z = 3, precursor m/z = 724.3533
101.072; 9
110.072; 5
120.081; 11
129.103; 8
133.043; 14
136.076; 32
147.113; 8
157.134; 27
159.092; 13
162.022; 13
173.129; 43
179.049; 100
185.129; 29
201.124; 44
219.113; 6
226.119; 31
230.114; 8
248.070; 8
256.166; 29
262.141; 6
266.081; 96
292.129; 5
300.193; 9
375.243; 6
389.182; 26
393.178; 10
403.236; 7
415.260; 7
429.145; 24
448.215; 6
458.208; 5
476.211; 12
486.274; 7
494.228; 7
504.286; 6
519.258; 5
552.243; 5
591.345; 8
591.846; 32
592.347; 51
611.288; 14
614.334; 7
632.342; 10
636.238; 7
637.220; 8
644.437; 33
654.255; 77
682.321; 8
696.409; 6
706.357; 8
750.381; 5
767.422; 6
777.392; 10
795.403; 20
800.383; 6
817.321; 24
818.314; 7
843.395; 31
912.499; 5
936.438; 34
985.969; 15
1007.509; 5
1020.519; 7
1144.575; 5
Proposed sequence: SLVWSTSHEHASELLTMDK - 0.99
Chemical formula: C94H147N25O32S; Monoisotopic mass: 2170.0365 Da; Error: +0.7 ppm; Matched intensity: 22%; Taxon: Gallus gallus; Neutral mass: 2170.038 Da; Cleavage: one end was not made by the enzyme; Order not shown by the fragments: S1-L2, S5-E9, A11-L15
Fragment annotation: 110.072 imm. H, 129.103 y1-H2O, 147.113 y1, 159.092 imm. W, 173.129 a2, 201.124 b2, 262.141 y2, 300.193 b3, 393.178 y3, 486.274 b4, 494.228 y4, 843.395 y15++, 936.438 y16++, 985.969 y17++, 1007.509 y9, 1144.575 y10

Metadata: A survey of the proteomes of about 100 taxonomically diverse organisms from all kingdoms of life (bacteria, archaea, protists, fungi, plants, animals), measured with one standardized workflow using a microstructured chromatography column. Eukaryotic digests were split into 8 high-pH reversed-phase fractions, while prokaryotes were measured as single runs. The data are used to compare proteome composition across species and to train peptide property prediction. The sample: organism: Gallus gallus; fraction: high-pH fraction 7. enzyme=trypsin. Spectra were acquired by HCD fragmentation; the instrument was Q Exactive.